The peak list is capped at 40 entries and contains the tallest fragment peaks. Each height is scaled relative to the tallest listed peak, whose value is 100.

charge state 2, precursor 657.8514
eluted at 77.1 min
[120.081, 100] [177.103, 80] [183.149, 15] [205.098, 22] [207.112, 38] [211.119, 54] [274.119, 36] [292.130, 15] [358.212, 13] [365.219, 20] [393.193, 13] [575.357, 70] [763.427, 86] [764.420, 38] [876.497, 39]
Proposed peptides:
- GFSFLGMPIFAK 99%
Modified residues: none
Precursor mass error: +3.1 ppm
Bond coverage: 5 of 11
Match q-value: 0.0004
Taxon: Brucella abortus
Neutral mass: 1313.688 Da
Residues whose order the peaks leave open: G1-F2, L5-M7, P8-I9, F10-K12
Identified fragments:
m/z 120.081: F immonium
m/z 177.103: a(2)
m/z 575.357: y(5)
m/z 876.497: y(8)
m/z 274.119: b(3)-18
m/z 205.098: b(2)
m/z 365.219: y(3)
m/z 292.130: b(3)
m/z 358.212: int(PIF)

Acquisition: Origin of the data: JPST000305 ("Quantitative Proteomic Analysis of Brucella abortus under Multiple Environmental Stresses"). Sample from Brucella abortus. Experimental condition: strain: 104-M; material: cells. The digest was prepared with trypsin. These spectra were measured on Q Exactive.